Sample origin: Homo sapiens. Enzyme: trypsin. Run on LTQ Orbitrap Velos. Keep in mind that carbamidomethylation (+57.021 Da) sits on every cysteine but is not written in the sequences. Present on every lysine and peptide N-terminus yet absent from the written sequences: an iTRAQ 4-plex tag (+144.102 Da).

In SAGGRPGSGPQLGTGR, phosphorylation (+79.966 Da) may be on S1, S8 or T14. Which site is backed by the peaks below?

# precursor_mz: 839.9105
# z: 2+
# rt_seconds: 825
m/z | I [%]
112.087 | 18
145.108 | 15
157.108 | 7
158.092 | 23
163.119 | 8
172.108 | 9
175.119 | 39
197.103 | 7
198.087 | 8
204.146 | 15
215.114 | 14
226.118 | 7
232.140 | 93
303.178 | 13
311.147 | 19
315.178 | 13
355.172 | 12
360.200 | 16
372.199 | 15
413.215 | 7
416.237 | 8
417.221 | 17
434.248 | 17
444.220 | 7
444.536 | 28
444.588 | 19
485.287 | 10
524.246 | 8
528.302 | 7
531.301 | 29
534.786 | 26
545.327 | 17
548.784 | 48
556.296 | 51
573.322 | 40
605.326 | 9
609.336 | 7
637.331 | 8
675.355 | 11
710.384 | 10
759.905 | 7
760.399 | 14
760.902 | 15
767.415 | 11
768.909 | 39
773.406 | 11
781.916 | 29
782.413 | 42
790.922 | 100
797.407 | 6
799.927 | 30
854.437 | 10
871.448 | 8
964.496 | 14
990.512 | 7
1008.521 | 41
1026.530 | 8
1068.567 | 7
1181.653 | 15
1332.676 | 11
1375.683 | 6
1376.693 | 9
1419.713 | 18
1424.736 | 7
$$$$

Position of the modification: T14. Written out: SAGGRPGSGPQLGT[+79.9663]GR. What is seen for b11(2+) at 548.784, b12(2+) at 605.326 and b9 at 871.448 fits T14 and does not fit S8. b4 at 417.221, b11(2+) at 548.784 and b5 at 573.322: consistent with T14, not with S1.

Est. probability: 0.99
Peak assignments: 112.087 (R-NH3 immonium) | 145.108 (whole tag) | 157.108 (y1-H2O) | 158.092 (y1-NH3) | 175.119 (y1) | 204.146 (a1) | 215.114 (y2-NH3) | 226.118 (internal-PQ) | 232.140 (b1) | 303.178 (b2) | 315.178 (y3-H3PO4) | 360.200 (b3) | 372.199 (y4-H3PO4) | 417.221 (b4) | 485.287 (y5-H3PO4) | 524.246 (internal-PGSGPQ) | 545.327 (a5) | 548.784 (b11(2+)) | 556.296 (b5-NH3) | 573.322 (b5) | 605.326 (b12(2+)) | 675.355 (b14-H3PO4(2+)) | 767.415 (y8-H3PO4) | 790.922 (parent-H3PO4(2+)) | 797.407 (b8-NH3) | 871.448 (b9) | 1008.521 (y11-H3PO4)